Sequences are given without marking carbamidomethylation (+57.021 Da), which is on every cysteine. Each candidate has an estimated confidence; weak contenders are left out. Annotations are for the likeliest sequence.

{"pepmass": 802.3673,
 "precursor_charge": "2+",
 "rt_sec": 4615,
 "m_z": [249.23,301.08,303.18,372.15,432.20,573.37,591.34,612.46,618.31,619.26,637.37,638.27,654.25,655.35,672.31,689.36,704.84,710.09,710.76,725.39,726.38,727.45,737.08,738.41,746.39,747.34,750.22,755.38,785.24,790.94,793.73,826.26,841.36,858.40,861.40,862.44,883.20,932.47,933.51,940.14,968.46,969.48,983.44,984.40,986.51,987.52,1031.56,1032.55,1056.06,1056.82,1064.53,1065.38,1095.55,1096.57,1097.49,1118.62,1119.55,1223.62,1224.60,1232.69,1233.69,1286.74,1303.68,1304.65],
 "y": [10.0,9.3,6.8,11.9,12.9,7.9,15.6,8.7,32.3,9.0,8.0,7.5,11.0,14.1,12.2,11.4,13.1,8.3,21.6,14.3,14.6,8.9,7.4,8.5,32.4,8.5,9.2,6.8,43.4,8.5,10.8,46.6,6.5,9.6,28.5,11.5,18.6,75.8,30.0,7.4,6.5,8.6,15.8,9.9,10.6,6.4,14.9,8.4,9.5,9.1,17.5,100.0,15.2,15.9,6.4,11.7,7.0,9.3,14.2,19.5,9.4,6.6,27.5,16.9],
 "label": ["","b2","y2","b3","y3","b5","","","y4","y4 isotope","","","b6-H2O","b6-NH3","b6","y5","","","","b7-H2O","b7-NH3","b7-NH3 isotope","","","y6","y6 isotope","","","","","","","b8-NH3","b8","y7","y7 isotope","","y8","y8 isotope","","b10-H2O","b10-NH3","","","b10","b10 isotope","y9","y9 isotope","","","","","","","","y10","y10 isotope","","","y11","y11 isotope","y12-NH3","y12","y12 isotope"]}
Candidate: NWANSVADGAWEQR
Confidence in the match: secure
Calculated monoisotopic mass: 1602.7175 Da
Precursor mass error: +1.6 ppm
Explained intensity: 53%
Source protein: Membrane dipeptidase (HNR31_003388, A0A7V9Z9Q7)
Observed mass: 1602.720 Da
Termini: one end was not made by the enzyme
Order not fixed by the main ion series: N1-W2, Q13-R14

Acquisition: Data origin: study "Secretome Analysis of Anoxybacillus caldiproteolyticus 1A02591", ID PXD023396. Sample from Thermaerobacillus caldiproteolyticus. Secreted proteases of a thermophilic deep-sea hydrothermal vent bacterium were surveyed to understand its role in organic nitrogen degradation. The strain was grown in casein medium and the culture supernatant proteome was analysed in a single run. The proteins were cleaved with trypsin. MS/MS on LTQ Orbitrap Elite, fragmentation by CID. MS2 resolution: low (0.5 m/z tolerance).